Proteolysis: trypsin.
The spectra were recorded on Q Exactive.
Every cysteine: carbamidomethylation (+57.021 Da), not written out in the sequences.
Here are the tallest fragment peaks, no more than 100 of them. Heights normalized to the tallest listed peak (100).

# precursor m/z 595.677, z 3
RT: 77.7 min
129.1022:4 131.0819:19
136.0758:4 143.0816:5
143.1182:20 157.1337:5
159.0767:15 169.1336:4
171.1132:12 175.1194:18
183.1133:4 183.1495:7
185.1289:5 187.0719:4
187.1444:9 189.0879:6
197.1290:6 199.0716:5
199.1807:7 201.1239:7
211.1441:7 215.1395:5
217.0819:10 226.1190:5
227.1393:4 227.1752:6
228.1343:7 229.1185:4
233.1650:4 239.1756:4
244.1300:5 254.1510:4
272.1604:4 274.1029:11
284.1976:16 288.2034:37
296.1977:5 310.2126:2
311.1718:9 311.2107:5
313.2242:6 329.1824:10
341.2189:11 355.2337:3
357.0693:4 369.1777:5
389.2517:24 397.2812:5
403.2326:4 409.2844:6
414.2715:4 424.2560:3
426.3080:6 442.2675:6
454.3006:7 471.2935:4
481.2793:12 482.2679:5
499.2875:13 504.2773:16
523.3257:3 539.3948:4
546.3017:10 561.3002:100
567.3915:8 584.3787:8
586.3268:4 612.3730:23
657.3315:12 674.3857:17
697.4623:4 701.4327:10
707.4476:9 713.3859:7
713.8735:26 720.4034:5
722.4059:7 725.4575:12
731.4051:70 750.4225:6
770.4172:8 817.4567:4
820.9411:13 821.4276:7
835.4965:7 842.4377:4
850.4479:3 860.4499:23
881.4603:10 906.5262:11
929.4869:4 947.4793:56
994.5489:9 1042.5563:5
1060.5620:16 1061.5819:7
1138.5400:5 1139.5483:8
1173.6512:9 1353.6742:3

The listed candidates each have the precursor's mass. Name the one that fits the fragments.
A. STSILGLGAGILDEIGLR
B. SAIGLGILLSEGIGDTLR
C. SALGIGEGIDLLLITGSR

B fits best.

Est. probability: 0.99
Assigned peaks: 131.0819 [a2], 157.1337 [int AI-CO], 159.0767 [b2], 175.1194 [y1], 183.1133 [int LS-H2O], 185.1289 [int AI], 187.0719 [int EG], 187.1444 [int TL-CO], 189.0879 [int SE-CO], 197.1290 [int TL-H2O], 199.0716 [int SE-H2O], 199.1807 [int IL-CO], 201.1239 [int LS], 215.1395 [int TL], 217.0819 [int SE], 227.1752 [int IL], 228.1343 [int GLG], 244.1300 [y4-NH3++], 254.1510 [b3-H2O], 272.1604 [b3], 274.1029 [int SEG], 288.2034 [y2], 311.1718 [b4-H2O], 329.1824 [b4], 341.2189 [int IGLG], 389.2517 [y3], 397.2812 [int LGIL], 414.2715 [a5], 424.2560 [b5-H2O], 442.2675 [b5], 471.2935 [a6], 481.2793 [b6-H2O], 499.2875 [b6], 504.2773 [y4], 561.3002 [y5], 584.3787 [a7], 612.3730 [b7], 674.3857 [y6], 697.4623 [a8], 707.4476 [b8-H2O], 720.4034 [y14-NH3++], 725.4575 [b8], 731.4051 [y7], 842.4377 [y8-H2O], 860.4499 [y8], 947.4793 [y9], 1042.5563 [y10-H2O], 1060.5620 [y10], 1061.5819 [y10 M+1], 1173.6512 [y11]
Looks chimeric with: GLIALVDTFIK [z=2] - 171.1132 [b2], 284.1976 [b3], 355.2337 [b4], 567.3915 [b6], 722.4059 [y6], 835.4965 [y7], 906.5262 [y8]